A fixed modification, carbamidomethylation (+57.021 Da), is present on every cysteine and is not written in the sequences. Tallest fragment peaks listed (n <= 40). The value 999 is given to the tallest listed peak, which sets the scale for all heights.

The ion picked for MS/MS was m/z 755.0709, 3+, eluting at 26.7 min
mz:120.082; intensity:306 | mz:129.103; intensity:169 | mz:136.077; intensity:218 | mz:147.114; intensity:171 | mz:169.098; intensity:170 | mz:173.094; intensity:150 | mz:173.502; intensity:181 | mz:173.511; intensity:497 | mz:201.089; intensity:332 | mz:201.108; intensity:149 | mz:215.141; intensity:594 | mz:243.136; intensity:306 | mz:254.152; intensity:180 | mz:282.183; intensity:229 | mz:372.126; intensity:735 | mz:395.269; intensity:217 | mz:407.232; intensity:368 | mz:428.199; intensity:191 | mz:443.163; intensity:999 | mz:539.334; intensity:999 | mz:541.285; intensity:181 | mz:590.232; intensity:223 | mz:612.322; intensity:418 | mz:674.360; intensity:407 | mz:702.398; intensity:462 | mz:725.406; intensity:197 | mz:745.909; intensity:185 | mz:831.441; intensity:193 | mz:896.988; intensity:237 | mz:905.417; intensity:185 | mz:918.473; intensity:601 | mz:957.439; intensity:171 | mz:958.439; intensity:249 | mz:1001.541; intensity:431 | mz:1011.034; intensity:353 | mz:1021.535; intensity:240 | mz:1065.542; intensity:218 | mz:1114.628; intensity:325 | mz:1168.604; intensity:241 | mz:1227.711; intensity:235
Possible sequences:
1. LEPMAQLAIQFGNDSIKPYK | fairly high, 90%
Mods: none; Formula: C103H163N25O30S; Calculated monoisotopic mass: 2262.1718 Da; Share of listed intensity explained: 34%; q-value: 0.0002; Protein: NADPH-dependent 1-acyldihydroxyacetone phosphate reductase (AYR1, P40471); Precursor neutral mass: 2262.191 Da; Stretches of unproven order: L1-E2, P3-M4, A5-Q10, G12-K17, P18-Y19
Fragment ions:
mz:120.082; intensity:306; ann:F immonium | mz:129.103; intensity:169; ann:y1-H2O+ | mz:136.077; intensity:218; ann:Y immonium | mz:147.114; intensity:171; ann:y1+ | mz:169.098; intensity:170; ann:n/a | mz:173.094; intensity:150; ann:n/a | mz:173.502; intensity:181; ann:n/a | mz:173.511; intensity:497; ann:n/a | mz:201.089; intensity:332; ann:n/a | mz:201.108; intensity:149; ann:n/a | mz:215.141; intensity:594; ann:a2+ | mz:243.136; intensity:306; ann:b2+ | mz:254.152; intensity:180; ann:n/a | mz:282.183; intensity:229; ann:n/a | mz:372.126; intensity:735; ann:n/a | mz:395.269; intensity:217; ann:n/a | mz:407.232; intensity:368; ann:y3+ | mz:428.199; intensity:191; ann:int. PMAQ | mz:443.163; intensity:999; ann:n/a | mz:539.334; intensity:999; ann:n/a | mz:541.285; intensity:181; ann:int. PMAQL | mz:590.232; intensity:223; ann:n/a | mz:612.322; intensity:418; ann:int. PMAQLA | mz:674.360; intensity:407; ann:y18+++ | mz:702.398; intensity:462; ann:n/a | mz:725.406; intensity:197; ann:n/a | mz:745.909; intensity:185; ann:n/a | mz:831.441; intensity:193; ann:n/a | mz:896.988; intensity:237; ann:y16++ | mz:905.417; intensity:185; ann:n/a | mz:918.473; intensity:601; ann:n/a | mz:957.439; intensity:171; ann:n/a | mz:958.439; intensity:249; ann:n/a | mz:1001.541; intensity:431; ann:n/a | mz:1011.034; intensity:353; ann:y18++ | mz:1021.535; intensity:240; ann:y9+ | mz:1065.542; intensity:218; ann:n/a | mz:1114.628; intensity:325; ann:n/a | mz:1168.604; intensity:241; ann:y10+ | mz:1227.711; intensity:235; ann:n/a
Likely also present: APILINNLLDSGIR/2 at m/z 754.95, with 169.098: b2+ | 282.183: b3+ | 395.269: b4+ | 1001.541: y9+ | 1114.628: y10+ | 1227.711: y11+

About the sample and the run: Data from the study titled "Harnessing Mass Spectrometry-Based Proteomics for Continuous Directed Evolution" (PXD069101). Organism(s): Saccharomyces cerevisiae. Experimental condition: method: nano C18 LC, Orbitrap Fusion DDA, label-free. Proteins were proteolysed with trypsin. Fragmentation used: HCD.